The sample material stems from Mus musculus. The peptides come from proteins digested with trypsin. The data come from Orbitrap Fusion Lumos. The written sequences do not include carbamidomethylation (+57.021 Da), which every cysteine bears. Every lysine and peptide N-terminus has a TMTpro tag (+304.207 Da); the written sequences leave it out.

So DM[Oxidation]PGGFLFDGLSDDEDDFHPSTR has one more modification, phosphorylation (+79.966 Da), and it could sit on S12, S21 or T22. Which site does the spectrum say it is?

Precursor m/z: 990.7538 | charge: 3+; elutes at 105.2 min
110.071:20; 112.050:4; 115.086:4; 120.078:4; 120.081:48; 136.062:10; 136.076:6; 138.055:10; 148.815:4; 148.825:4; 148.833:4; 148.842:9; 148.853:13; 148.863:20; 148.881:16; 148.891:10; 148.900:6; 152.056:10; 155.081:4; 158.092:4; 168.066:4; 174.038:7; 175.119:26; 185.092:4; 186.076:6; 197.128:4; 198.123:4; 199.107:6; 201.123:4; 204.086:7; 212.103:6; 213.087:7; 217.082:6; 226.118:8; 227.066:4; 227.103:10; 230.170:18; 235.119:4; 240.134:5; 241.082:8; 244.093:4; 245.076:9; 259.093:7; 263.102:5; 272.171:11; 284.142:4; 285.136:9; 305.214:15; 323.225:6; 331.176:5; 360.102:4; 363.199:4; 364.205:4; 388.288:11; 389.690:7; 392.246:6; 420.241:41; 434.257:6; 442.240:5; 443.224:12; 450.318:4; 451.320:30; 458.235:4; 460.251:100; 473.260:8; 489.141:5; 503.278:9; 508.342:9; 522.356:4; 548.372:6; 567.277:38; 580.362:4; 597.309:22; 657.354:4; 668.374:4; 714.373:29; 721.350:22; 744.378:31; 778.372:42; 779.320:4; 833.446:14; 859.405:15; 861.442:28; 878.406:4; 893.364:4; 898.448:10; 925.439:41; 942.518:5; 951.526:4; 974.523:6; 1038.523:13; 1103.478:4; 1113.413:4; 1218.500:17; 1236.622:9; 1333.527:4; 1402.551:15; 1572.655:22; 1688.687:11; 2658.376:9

DM[Oxidation]PGGFLFDGLS[Phospho]DDEDDFHPSTR, modified at S12. y4+ at 460.251, y5+ at 597.309 and y6+ at 744.378: consistent with S12, not with S21. Supporting ion data: y4+ at 460.251, y5+ at 597.309 and y6+ at 744.378. Fit: S12, not T22.

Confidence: confident
Fragment assignments:
175.119	y1+
363.199	y3+
460.251	y4+
597.309	y5+
744.378	y6+
859.405	y7+
1103.478	y9+
1218.500	y10+
1333.527	y11+
420.241	b1+
567.277	b2+
721.350	b4+
778.372	b5+
925.439	b6+
1038.523	b7+
158.092	y1-NH3+
442.240	y4-H2O+
443.224	y4-NH3+
1402.551	y12-H3PO4+
1572.655	y14-H3PO4+
503.278	b2-CH4SO+
657.354	b4-CH4SO+
714.373	b5-CH4SO+
861.442	b6-CH4SO+
974.523	b7-CH4SO+
1236.622	b9-CH4SO+
392.246	a1+
155.081	internal PG
185.092	internal PS
212.103	internal PGG
217.082	internal DE-CO
227.066	internal DE-H2O
235.119	internal HP
245.076	internal DE
263.102	internal FD
285.136	internal FH
360.102	internal DDE
110.071	H immonium
120.081	F immonium
305.214	tag ion